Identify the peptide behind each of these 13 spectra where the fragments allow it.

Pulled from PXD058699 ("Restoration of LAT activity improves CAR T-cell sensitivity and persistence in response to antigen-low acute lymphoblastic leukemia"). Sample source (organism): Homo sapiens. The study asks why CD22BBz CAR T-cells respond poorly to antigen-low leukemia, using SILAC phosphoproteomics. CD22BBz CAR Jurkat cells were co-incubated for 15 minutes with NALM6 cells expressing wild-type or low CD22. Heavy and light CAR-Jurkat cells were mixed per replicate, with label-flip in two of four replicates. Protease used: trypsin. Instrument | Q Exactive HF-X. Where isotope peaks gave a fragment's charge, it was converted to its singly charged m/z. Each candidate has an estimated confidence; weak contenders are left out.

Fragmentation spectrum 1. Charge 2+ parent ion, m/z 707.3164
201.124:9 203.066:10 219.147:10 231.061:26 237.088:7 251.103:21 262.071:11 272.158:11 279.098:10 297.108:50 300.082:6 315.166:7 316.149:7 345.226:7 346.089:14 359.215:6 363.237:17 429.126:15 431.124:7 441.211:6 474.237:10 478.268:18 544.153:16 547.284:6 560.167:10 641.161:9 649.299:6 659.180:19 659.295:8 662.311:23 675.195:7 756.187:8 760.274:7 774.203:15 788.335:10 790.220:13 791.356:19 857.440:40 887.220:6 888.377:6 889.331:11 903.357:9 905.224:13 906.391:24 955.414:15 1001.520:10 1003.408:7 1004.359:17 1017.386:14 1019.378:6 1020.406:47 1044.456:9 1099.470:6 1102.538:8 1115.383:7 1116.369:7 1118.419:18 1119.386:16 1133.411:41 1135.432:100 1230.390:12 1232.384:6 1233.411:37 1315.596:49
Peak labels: 955.414 is y9 | 1099.470 is y11 +GS | 315.166 is b4 | 474.237 is y5-NH3 | 857.440 is y9-H3PO4 | 1001.520 is y11-H3PO4 | 1102.538 is y12-H3PO4 | 441.211 is b6-H2O
Best hit: GGVTGSPEAS[Phospho]ISGSK [possible] / GGVTGSPEASIS[Phospho]GSK [unlikely] / GGVTGSPEASISGS[Phospho]K [unlikely]

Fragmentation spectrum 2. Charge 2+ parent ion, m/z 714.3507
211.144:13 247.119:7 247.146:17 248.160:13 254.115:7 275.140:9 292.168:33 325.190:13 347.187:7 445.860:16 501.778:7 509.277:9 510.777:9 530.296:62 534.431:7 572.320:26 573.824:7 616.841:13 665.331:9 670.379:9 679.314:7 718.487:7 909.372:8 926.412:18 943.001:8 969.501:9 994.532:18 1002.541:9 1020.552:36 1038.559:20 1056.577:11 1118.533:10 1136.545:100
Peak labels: 248.160 is y2 +TK | 530.296 is y5 +PNA | 926.412 is y8 +NTT[Phospho] | 1136.545 is y10 +PL | 292.168 is b2 +YK | 909.372 is y8-NH3 | 1038.559 is y10-H3PO4 | 1118.533 is y10-H2O | 275.140 is b2-NH3 | 211.144 is internal PL | 325.190 is internal PLN
Best hit: YKPLNTT[Phospho]PNATK [likely] / YKPLNT[Phospho]TPNATK [unlikely]
Species: Homo sapiens

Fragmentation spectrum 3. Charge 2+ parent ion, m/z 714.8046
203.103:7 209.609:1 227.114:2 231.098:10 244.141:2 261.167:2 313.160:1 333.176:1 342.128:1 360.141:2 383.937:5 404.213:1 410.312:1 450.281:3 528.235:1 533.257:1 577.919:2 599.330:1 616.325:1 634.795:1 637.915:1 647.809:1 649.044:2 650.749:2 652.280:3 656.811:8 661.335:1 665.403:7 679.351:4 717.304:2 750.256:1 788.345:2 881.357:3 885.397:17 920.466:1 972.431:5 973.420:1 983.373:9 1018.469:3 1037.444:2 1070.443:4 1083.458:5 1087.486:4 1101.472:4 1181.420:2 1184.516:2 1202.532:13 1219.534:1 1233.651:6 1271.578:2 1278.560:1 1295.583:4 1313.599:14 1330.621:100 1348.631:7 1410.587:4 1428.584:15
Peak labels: 450.281 is y3 +RFK | 679.351 is y5 +ND | 1018.469 is y8 +HSD | 244.141 is b2 +SR | 750.256 is b6 | 661.335 is y5-H2O | 1087.486 is y9-H3PO4 | 227.114 is b2-NH3 | 313.160 is b3-H3PO4 | 652.280 is b6-H3PO4 | 1037.444 is b9-H3PO4 | 1184.516 is b10-H3PO4 | 1428.584 is precursor
Best hit: SRS[Phospho]HSDNDRFK [likely] / SRSHS[Phospho]DNDRFK [unlikely]
Species: Homo sapiens

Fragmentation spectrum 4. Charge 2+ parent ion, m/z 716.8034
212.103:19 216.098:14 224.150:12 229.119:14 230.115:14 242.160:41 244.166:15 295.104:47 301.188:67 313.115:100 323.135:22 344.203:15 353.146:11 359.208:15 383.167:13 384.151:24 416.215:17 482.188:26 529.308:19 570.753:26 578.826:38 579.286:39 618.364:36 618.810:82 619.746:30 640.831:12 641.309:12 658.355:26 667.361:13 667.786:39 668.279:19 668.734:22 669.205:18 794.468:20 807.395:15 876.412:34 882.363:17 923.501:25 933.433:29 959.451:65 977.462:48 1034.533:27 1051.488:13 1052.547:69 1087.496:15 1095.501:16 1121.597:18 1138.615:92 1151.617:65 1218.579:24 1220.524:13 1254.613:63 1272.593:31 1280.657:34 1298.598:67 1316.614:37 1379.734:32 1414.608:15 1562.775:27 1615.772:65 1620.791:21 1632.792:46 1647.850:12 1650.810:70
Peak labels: 244.166 is y2 +PK | 301.188 is y3 +G | 416.215 is y4 +D | 579.286 is y5 +Y | 807.395 is y7 +EV | 230.115 is b2 +QT | 876.412 is y8-H3PO4 | 977.462 is y9-H3PO4 | 212.103 is b2-H2O
Best hit: QTQTS[Phospho]EVYDGPK [likely] / QTQT[Phospho]SEVYDGPK [unlikely]
Species: Homo sapiens

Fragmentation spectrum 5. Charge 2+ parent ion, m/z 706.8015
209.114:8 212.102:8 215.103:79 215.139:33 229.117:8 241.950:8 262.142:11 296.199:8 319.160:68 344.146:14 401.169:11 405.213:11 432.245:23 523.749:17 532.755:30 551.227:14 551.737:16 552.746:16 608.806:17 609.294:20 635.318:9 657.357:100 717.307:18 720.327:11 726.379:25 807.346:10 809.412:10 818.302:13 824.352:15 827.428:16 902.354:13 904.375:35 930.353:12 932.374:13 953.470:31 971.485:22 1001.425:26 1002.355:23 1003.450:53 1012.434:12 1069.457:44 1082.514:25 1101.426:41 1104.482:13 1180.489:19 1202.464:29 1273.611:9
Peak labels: 262.142 is y2 +DK | 319.160 is y3 +G | 432.245 is y4 +I | 657.357 is y6 +PQ | 824.352 is y7 +S[Phospho] | 1012.434 is y9 +ST | 1069.457 is y10 +G | 215.103 is b2 +DV | 344.146 is b3 +E | 401.169 is b4 +G | 726.379 is y7-H3PO4 | 827.428 is y8-H3PO4 | 971.485 is y10-H3PO4 | 1180.489 is y11-H2O | 229.117 is internal VE
Best hit: DVEGSTS[Phospho]PQIGDK [confident]
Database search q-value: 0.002
Species: Homo sapiens

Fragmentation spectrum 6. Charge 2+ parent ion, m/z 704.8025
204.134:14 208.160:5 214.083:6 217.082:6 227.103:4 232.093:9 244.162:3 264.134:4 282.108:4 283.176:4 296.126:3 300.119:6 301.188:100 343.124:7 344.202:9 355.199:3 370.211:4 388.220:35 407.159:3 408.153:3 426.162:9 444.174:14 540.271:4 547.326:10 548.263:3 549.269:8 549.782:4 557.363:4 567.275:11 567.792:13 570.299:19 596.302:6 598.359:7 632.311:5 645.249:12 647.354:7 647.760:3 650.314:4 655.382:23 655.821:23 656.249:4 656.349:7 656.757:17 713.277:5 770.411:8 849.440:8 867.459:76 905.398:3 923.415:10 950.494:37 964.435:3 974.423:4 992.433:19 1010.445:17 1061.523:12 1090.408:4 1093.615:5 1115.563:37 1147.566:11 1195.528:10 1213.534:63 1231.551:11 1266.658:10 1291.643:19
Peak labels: 204.134 is y2 +GK | 301.188 is y3 +P | 388.220 is y4 +S | 598.359 is y6 +PL | 655.382 is y7 +G | 770.411 is y8 +D | 867.459 is y9 +P | 232.093 is b3 +SGS | 283.176 is y3-H2O | 370.211 is y4-H2O | 950.494 is y10-H3PO4 | 540.271 is y11-H3PO4^2+ | 214.083 is b3-H2O | 343.124 is b4-H2O | 444.174 is b5-H3PO4 | 656.249 is b7-H3PO4 | 713.277 is b8-H3PO4 | 923.415 is b10-H3PO4 | 1010.445 is b11-H3PO4 | 1090.408 is b11-H2O | 655.821 is precursor-H3PO4^2+ | 217.082 is internal SE | 355.199 is internal GPLS | 567.275 is internal PDGPLS
Best hit: SGSET[Phospho]PDGPLSPGK [confident]
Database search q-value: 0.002
Species: Homo sapiens

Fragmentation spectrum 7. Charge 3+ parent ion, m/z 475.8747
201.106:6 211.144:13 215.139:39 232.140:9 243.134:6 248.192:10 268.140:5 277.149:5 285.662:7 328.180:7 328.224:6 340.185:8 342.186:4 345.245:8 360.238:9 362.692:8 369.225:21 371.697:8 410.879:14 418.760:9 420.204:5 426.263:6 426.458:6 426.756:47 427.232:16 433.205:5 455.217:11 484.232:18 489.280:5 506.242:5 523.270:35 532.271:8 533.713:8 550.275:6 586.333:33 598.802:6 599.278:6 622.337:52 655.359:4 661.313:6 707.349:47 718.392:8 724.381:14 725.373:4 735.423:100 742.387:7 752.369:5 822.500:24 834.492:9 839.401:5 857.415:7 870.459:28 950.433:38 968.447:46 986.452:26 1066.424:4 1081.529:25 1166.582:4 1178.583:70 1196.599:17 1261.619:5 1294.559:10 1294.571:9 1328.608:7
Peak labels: 232.140 is y2 +GR | 360.238 is y3 +K | 489.280 is y4 +E | 586.333 is y5 +P | 1294.571 is y11 | 342.186 is b3 +MPI | 655.359 is y6-H3PO4 | 328.180 is y6-H3PO4^2+ | 742.387 is y7-H3PO4 | 371.697 is y7-H3PO4^2+ | 857.415 is y8-H3PO4 | 986.452 is y9-H3PO4 | 1066.424 is y9-H2O | 533.713 is y9-H2O^2+ | 550.275 is y10-H3PO4^2+ | 1196.599 is y11-H3PO4 | 598.802 is y11-H3PO4^2+ | 201.106 is a2
Best hit: MPIEDSS[Phospho]PEKGR [confident]
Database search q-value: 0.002
Species: Homo sapiens

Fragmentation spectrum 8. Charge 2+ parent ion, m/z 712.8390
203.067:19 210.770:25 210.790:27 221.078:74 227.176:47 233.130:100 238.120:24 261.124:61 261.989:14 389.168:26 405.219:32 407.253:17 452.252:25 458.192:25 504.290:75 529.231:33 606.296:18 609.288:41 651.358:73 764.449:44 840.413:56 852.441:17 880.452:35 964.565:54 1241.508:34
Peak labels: 221.078 is y2 +SD | 389.168 is y4 +PA | 227.176 is b2 +LL | 203.067 is y2-H2O | 458.192 is y5-H3PO4 | 529.231 is y6-H3PO4 | 840.413 is y9-H3PO4
Best hit: LLPYPTLAS[Phospho]PASD [probable]
Species: Homo sapiens

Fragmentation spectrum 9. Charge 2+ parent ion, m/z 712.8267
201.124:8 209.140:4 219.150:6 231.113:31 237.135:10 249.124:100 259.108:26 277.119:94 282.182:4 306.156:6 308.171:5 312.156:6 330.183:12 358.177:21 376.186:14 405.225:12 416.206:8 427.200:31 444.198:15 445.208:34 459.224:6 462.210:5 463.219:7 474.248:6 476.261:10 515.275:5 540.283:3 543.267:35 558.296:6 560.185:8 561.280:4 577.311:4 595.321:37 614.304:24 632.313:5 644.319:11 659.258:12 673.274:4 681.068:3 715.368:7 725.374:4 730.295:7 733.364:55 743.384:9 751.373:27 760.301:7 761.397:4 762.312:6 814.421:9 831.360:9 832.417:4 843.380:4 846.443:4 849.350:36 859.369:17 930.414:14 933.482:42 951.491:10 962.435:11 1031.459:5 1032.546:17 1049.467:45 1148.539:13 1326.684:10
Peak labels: 595.321 is y6 | 762.312 is y7 +S[Phospho] | 849.350 is y8 +S | 962.435 is y9 +I | 1049.467 is y10 +S | 1148.539 is y11 +V | 277.119 is b2 +EF | 376.186 is b3 +V | 463.219 is b4 +S | 577.311 is y6-H2O | 751.373 is y8-H3PO4 | 951.491 is y10-H3PO4 | 1031.459 is y10-H2O | 259.108 is b2-H2O | 358.177 is b3-H2O | 445.208 is b4-H2O | 558.296 is b5-H2O | 249.124 is a2 | 201.124 is internal SI | 209.140 is internal HV-CO | 237.135 is internal HV | 306.156 is internal PAH | 308.171 is internal AHV | 405.225 is internal PAHV | 476.261 is internal PAHVA
Best hit: EFVSISS[Phospho]PAHVAT [probable]
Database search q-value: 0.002
Species: Homo sapiens

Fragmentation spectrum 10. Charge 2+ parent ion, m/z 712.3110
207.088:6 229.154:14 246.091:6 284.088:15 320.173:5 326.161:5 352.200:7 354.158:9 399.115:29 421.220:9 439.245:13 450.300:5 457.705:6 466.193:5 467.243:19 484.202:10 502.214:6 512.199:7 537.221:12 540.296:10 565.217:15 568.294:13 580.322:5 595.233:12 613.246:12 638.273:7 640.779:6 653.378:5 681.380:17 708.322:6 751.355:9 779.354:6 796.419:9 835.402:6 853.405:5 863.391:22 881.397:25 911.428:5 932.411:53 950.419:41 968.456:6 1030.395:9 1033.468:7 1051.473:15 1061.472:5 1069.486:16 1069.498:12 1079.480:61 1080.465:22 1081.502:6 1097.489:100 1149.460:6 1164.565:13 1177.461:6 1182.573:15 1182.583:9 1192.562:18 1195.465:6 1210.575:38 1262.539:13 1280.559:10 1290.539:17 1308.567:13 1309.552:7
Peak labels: 229.154 is y2 +LP | 1195.465 is b10 | 1308.567 is b11 +L | 796.419 is y7-H3PO4 | 284.088 is b3-H2O | 399.115 is b4-H2O | 512.199 is b5-H2O | 613.246 is b6-H3PO4 | 863.391 is b8-H3PO4 | 950.419 is b9-H3PO4 | 1030.395 is b9-H2O | 1097.489 is b10-H3PO4 | 1177.461 is b10-H2O | 1210.575 is b11-H3PO4 | 1290.539 is b11-H2O | 1280.559 is a11 | 1309.552 is b11 M+1
Best hit: EGDDLT[Phospho]LHSFLP [possible] / EGDDLTLHS[Phospho]FLP [possible]
Species: Homo sapiens

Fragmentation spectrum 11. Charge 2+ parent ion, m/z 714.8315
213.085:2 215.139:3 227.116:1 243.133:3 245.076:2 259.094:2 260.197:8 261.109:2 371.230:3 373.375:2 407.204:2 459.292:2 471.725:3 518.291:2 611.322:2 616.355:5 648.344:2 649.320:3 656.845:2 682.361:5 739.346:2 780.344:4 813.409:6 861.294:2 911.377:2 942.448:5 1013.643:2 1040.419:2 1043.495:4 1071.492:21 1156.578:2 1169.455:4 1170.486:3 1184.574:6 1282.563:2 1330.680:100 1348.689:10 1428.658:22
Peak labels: 260.197 is y2 +LK | 518.291 is y4 +EE | 649.320 is y5 +M | 780.344 is b7 | 911.377 is b8 +M | 1040.419 is b9 +E | 1169.455 is b10 +E | 1282.563 is b11 +L | 371.230 is y3-H2O | 227.116 is b2-NH3 | 611.322 is b6-H3PO4 | 682.361 is b7-H3PO4 | 813.409 is b8-H3PO4 | 407.204 is b8-H3PO4^2+ | 942.448 is b9-H3PO4 | 471.725 is b9-H3PO4^2+ | 1071.492 is b10-H3PO4 | 1184.574 is b11-H3PO4 | 1428.658 is precursor
Best hit: SRQGS[Phospho]LAMEELK [likely] / S[Phospho]RQGSLAMEELK [unlikely]
Species: Homo sapiens

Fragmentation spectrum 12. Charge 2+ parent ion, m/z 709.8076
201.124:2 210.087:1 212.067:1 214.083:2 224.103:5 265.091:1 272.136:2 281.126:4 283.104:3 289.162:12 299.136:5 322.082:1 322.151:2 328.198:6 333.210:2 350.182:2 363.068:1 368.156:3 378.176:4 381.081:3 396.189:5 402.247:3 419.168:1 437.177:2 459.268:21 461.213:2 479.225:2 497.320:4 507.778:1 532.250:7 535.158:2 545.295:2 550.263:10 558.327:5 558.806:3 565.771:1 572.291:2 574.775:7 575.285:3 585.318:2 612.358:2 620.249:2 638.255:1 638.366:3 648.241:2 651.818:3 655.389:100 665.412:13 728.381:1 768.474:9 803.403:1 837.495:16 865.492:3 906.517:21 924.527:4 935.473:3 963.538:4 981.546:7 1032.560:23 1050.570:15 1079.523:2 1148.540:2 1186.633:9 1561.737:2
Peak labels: 289.162 is y2 +NR | 402.247 is y3 +I | 459.268 is y4 +G | 655.389 is y6 +PV | 328.198 is y6^2+ | 768.474 is y7 +L | 935.473 is y8 +S[Phospho] | 1079.523 is y10 +GS | 272.136 is y2-NH3 | 638.366 is y6-NH3 | 837.495 is y8-H3PO4 | 924.527 is y9-H3PO4 | 981.546 is y10-H3PO4 | 1148.540 is y11-H3PO4 | 574.775 is y11-H3PO4^2+ | 322.082 is b3-H2O | 299.136 is b4-H3PO4 | 575.285 is y11-H3PO4^2+ M+1
Best hit: ATS[Phospho]GSS[Phospho]LPVGINR [probable] / AT[Phospho]SGSS[Phospho]LPVGINR [unlikely]
Species: Homo sapiens

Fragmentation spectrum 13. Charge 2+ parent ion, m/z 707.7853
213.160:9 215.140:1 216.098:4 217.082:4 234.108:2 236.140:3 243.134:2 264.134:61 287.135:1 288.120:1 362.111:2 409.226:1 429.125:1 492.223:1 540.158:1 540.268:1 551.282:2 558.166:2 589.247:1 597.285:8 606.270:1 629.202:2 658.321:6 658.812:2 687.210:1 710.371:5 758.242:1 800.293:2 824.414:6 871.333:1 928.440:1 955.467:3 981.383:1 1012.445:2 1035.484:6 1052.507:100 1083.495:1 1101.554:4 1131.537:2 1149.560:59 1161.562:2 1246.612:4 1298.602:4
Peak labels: 234.108 is y2 +NT | 213.160 is b2 +VL | 981.383 is b8 | 216.098 is y2-H2O | 217.082 is y2-NH3 | 287.135 is y3-H2O | 288.120 is y3-NH3 | 1012.445 is b9-H3PO4 | 1083.495 is b10-H3PO4 | 658.812 is precursor-H3PO4^2+
Best hit: VLIEDT[Phospho]DDEANT [probable]
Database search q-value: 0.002
Species: Homo sapiens